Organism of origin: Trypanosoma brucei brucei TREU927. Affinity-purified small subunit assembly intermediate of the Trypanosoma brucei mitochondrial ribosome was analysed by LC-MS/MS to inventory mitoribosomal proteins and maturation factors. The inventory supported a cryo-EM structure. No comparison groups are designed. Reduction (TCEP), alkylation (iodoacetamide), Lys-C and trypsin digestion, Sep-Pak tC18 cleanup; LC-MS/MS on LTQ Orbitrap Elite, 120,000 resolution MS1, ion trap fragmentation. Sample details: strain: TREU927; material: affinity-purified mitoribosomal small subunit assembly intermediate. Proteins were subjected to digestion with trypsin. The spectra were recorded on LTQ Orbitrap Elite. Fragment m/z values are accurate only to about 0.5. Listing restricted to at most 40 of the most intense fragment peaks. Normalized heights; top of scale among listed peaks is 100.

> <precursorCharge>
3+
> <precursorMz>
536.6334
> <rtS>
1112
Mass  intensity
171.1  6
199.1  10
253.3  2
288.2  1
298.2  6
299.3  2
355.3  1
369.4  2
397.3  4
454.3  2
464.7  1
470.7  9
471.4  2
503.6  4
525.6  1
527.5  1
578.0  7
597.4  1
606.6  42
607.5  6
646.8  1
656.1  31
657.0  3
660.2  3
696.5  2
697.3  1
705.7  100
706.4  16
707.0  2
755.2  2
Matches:
  VVVVGSGAVNHTALER, 90%
Modifications: none
Formula: C69H118N22O22
Calculated monoisotopic mass: 1606.8791 Da
Error: -0.5 ppm
Intensity explained: 80%
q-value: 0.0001
Protein match: Mitochondrial processing peptidase, beta subunit, putative (Tb05.28F8.230, Q57W51)
Protein positions: 218-233
Taxon: Trypanosoma brucei
Fragment assignments: y11++ (578.0), y12++ (606.6), y13++ (656.1), y14++ (705.7), b2 (199.1), b3 (298.2), b4 (397.3), a2 (171.1), y8++ or y14+++ (470.7)